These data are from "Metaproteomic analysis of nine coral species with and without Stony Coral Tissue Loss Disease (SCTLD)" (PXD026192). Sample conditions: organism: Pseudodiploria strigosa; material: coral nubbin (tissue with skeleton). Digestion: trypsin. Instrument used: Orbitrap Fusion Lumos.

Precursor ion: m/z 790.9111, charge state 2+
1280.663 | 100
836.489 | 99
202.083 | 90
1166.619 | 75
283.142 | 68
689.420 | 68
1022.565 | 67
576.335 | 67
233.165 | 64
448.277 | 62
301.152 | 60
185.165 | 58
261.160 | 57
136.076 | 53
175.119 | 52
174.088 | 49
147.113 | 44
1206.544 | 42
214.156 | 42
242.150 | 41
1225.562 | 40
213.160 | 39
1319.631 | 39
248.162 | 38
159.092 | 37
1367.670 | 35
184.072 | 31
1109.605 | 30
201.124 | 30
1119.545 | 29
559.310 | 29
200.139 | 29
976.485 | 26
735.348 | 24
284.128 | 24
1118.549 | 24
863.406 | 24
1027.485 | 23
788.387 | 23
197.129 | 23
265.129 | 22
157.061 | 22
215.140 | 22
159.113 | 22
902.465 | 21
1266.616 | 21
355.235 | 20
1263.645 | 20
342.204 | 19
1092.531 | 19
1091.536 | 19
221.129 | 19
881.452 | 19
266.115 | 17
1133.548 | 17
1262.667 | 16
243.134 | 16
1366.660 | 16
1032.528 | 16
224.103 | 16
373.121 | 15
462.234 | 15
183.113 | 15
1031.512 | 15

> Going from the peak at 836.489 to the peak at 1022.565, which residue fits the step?
Subtraction gives 186.076, which matches the residue mass of tryptophan (W) (186.079).

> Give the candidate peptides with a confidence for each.
1. NSVNGSWFIQSLTK (prob. 0.99)

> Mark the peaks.
- y1, 147.113
- y2, 248.162
- y4, 448.277
- y5, 576.335
- y6, 689.420
- y7, 836.489
- y8, 1022.565
- y9, 1109.605
- y10, 1166.619
- y11, 1280.663
- b2, 202.083
- b3, 301.152
- b10, 1133.548
- y5-17, 559.310
- y11-17, 1263.645
- b2-18, 184.072
- b3-18, 283.142
- b3-17, 284.128
- a2, 174.088
- int(SL-18), 183.113
- int(LT-18), 197.129
- int(SL), 201.124
- int(IQ-28), 214.156
- int(LT), 215.140
- int(FI-28), 233.165
- int(IQ), 242.150
- int(FI), 261.160
- immonium W, 159.092

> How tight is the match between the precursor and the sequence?
Theoretical m/z 790.9070; mass error +5.2 ppm.